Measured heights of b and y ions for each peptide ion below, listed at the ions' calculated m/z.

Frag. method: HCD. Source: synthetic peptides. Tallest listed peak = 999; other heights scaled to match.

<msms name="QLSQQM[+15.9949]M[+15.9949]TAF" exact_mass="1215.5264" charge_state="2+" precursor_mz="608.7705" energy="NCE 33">
<mz>732.334 585.299 457.241 329.182 242.150 237.123 166.086</mz>
<y>252 249 80 161 327 279 999</y>
<label>"b(6)" "b(5)" "b(4)" "b(3)" "b(2)" "y(2)" "y(1)"</label>
</msms>

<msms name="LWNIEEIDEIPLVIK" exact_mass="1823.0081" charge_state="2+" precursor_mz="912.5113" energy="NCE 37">
<mz>1410.809 1297.725 1168.682 1142.536 1039.640 926.556 811.529 785.383 682.486 656.340 649.366 569.402 527.298 472.349 414.214 359.265 300.171 260.197 147.113</mz>
<y>7 46 33 6 40 77 52 13 94 23 7 999 44 47 479 193 758 236 155</y>
<label>"y(12)" "y(11)" "y(10)" "b(9)" "y(9)" "y(8)" "y(7)" "b(6)" "y(6)" "b(5)" "y(11)^2" "y(5)" "b(4)" "y(4)" "b(3)" "y(3)" "b(2)" "y(2)" "y(1)"</label>
</msms>

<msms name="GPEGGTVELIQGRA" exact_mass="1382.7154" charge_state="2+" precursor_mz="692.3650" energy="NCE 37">
<mz>1229.648 1100.606 1043.584 986.563 885.515 786.447 657.404 544.320 431.236 341.146 303.178 284.124 246.156 155.081</mz>
<y>525 999 365 409 544 771 487 394 393 122 283 336 57 865</y>
<label>"y(12)" "y(11)" "y(10)" "y(9)" "y(8)" "y(7)" "y(6)" "y(5)" "y(4)" "b(4)" "y(3)" "b(3)" "y(2)" "b(2)"</label>
</msms>

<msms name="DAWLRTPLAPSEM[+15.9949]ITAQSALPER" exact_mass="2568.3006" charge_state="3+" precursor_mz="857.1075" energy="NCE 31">
<mz>1232.630 1085.595 1024.557 972.511 953.520 871.463 849.930 800.426 773.383 743.383 742.864 672.367 642.336 585.336 514.298 401.214 175.119</mz>
<y>80 224 999 485 250 331 66 305 194 91 73 252 96 147 252 768 95</y>
<label>"y(11)" "y(10)" "b(9)" "y(9)" "b(8)" "y(8)" "b(15)^2" "y(7)" "y(14)^2" "b(6)" "b(13)^2" "y(6)" "b(5)" "y(5)" "y(4)" "y(3)" "y(1)"</label>
</msms>

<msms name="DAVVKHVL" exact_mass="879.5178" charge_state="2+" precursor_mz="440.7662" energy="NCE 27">
<mz>749.430 694.461 650.362 595.393 496.324 385.208 383.253 375.219 368.229 347.734 325.685 298.200 286.140 231.170 187.071 132.102</mz>
<y>116 524 319 999 384 80 394 220 386 679 142 46 412 299 673 270</y>
<label>"b(7)" "y(6)" "b(6)" "y(5)" "y(4)" "b(4)" "y(7)^2" "b(7)^2" "y(3)" "y(6)^2" "b(6)^2" "y(5)^2" "b(3)" "y(2)" "b(2)" "y(1)"</label>
</msms>